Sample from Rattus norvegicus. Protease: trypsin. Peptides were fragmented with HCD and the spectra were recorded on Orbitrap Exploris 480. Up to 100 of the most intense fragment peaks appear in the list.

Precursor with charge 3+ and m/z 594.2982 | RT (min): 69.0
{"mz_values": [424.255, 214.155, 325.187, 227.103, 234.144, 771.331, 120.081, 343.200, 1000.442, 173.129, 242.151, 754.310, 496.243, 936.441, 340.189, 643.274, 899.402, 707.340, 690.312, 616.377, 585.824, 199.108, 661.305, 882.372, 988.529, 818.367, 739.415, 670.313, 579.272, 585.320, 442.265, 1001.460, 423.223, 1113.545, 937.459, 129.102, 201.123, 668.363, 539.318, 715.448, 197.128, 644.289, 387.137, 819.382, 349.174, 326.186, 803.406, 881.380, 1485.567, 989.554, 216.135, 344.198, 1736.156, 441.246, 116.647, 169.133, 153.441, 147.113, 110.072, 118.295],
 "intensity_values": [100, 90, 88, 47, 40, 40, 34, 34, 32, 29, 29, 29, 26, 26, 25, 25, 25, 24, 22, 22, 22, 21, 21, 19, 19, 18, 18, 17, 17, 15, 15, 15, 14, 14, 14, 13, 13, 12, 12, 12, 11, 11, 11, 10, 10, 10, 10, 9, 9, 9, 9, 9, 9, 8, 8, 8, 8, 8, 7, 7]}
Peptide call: (cam)-ALTVPELTQQM(ox)FDSK
Est. probability: 0.75
Annotation: 120.08 immonium F; 129.10 y1-H2O; 147.11 y1; 169.13 int(VP-CO); 173.13 int(TV-CO); 197.13 int(VP); 199.11 int(PE-CO); 201.12 int(TV); 214.16 a2; 216.14 y2-H2O; 227.10 int(PE); 234.14 y2; 242.15 b2; 325.19 b3-H2O; 340.19 int(PEL); 343.20 b3; 349.17 y3; 424.26 b4-H2O; 442.27 b4; 496.24 y4; 539.32 b5; 643.27 y5; 661.31 y11-H2O++; 668.36 b6; 670.31 y11++; 707.34 y6-CH4SO; 754.31 y6-NH3; 771.33 y6; 881.38 y7-H2O; 882.37 y7-NH3; 899.40 y7; 936.44 y8-CH4SO; 1000.44 y8; 1113.55 y9